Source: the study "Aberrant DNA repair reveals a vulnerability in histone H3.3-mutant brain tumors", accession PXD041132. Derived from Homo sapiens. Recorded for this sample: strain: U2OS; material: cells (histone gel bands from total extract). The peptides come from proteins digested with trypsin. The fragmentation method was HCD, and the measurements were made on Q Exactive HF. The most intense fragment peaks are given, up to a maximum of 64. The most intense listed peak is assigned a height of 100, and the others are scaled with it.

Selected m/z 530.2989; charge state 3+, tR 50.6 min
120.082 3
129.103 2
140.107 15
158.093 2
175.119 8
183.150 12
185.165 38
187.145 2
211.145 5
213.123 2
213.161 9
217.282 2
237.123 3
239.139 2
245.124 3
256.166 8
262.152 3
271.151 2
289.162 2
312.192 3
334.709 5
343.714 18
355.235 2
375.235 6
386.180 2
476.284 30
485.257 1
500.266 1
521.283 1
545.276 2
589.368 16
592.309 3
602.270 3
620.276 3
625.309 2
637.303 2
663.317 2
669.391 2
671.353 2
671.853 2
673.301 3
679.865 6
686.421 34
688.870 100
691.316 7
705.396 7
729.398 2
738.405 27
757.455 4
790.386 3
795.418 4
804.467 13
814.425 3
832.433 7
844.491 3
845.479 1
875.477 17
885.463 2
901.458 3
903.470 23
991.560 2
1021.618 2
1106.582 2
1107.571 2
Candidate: LVGGRDFSAPLTISR (prob. 0.99)
PTMs: none
Molecular formula: C70H117N21O21
Error: +1.0 ppm
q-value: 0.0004
Source protein: PDZ and LIM domain protein 4 (PDLIM4, P50479)
Location: 17-31
Species: Homo sapiens
Order not fixed by the main ion series: G3-R5
Peak assignments: y13(2+) = 688.870; a2 = 185.165; y6 = 686.421; y4 = 476.284; y14(2+) = 738.405; b9 = 903.470; y6(2+) = 343.714; a9 = 875.477; y5 = 589.368; PL-28 internal = 183.150; b2 = 213.161; y1 = 175.119; b8 = 832.433; y3 = 375.235; y13-18(2+) = 679.865; PL internal = 211.145; y6-18(2+) = 334.709; y7 = 757.455; y2-17 = 245.124; PLT internal = 312.192; y2 = 262.152; b8-18 = 814.425; immonium F = 120.082; y8 = 844.491; y6-17 = 669.391; y10 = 1106.582; b9-18 = 885.463; y14-18(2+) = 729.398; y9 = 991.560; y1-17 = 158.093; GGRD internal = 386.180; GGR internal = 271.151